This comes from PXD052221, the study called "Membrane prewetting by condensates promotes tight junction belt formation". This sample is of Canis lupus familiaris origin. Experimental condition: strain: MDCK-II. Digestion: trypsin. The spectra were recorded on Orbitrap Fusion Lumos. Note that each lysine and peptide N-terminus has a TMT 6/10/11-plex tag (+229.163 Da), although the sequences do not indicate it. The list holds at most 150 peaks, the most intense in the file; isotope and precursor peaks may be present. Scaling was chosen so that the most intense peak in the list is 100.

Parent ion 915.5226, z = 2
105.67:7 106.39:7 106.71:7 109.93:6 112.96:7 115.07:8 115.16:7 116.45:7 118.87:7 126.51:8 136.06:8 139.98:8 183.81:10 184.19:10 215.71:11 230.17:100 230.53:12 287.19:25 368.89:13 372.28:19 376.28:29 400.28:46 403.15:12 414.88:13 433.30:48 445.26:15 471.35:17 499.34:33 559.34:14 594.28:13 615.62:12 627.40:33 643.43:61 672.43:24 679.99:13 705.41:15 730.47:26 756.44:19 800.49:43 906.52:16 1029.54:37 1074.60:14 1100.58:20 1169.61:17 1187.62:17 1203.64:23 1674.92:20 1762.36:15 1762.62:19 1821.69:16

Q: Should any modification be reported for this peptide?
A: No, nothing to report.

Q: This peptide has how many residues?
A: Residues: 14.

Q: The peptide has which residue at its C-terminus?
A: Lysine, written K.

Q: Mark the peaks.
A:
- 376.28: y1 +K
- 433.30: y2 +G
- 643.43: y4 +PI
- 730.47: y5 +S
- 1074.60: y9
- 1203.64: y10 +E
- 287.19: b1 +G
- 400.28: b2 +L
- 499.34: b3 +V
- 627.40: b4 +Q
- 756.44: b5 +E
- 1029.54: b8 +GSE
- 1100.58: b9 +A
- 1187.62: b10 +S
- 1169.61: b10-H2O
- 372.28: a2
- 471.35: a3
- 906.52: precursor-H2O++
- 403.15: EGSE internal
- 230.17: tag ion

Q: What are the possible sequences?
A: GLVQEGSEASPIGK - 0.99